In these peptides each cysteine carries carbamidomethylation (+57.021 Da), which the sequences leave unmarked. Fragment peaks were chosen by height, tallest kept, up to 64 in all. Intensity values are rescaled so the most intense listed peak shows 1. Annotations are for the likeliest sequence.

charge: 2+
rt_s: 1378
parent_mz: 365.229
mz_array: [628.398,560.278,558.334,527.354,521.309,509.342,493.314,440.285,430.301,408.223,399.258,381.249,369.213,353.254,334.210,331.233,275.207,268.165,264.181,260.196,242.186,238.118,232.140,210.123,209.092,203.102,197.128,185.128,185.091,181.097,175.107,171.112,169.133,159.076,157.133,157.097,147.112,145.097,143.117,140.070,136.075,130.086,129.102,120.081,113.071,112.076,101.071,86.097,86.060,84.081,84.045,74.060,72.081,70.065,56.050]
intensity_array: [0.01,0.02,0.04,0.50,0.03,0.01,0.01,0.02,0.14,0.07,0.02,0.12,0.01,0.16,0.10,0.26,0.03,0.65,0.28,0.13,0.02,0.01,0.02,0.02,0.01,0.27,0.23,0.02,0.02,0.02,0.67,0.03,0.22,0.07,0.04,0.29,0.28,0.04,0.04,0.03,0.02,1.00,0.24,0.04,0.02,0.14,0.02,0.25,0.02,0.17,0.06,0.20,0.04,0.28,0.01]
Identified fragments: 70.065 is imm(P), 72.081 is imm(V), 74.060 is a1, 84.081 is imm(K-NH3), 86.097 is imm(L/I), 129.102 is y1-H2O, 130.086 is y1-NH3, 143.117 is internal VA-CO, 147.112 is y1, 157.133 is internal AI-CO, 169.133 is internal PV-CO, 171.112 is internal VA, 175.107 is a2, 185.091 is b2-H2O, 185.128 is internal AI, 197.128 is internal PV, 203.102 is b2, 242.186 is y2-H2O, 260.196 is y2, 264.181 is y5++, 268.165 is internal PVA, 331.233 is y3, 369.213 is internal TPVA, 381.249 is internal PVAI, 430.301 is y4, 527.354 is y5, 628.398 is y6
Peptide: TTPVAIK
Confidence: 0.99
Modifications: none; Monoisotopic mass: 728.4432 Da; Bond coverage: 6 of 6; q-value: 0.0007; Measured neutral mass: 728.443 Da; Stretches of unproven order: none

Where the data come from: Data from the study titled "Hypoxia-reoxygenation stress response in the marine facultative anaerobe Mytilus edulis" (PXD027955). The sample comes from Mytilus edulis. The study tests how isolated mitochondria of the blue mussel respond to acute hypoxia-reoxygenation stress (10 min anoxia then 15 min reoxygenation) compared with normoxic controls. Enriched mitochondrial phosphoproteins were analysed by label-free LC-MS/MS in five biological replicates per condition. Conditions of this sample: material: digestive gland mitochondria; extract: phosphoprotein enrichment; treatment: hypoxia-reoxygenation (10 min anoxia, 15 min reoxygenation). The proteins had been digested by trypsin. Data acquired on Q Exactive.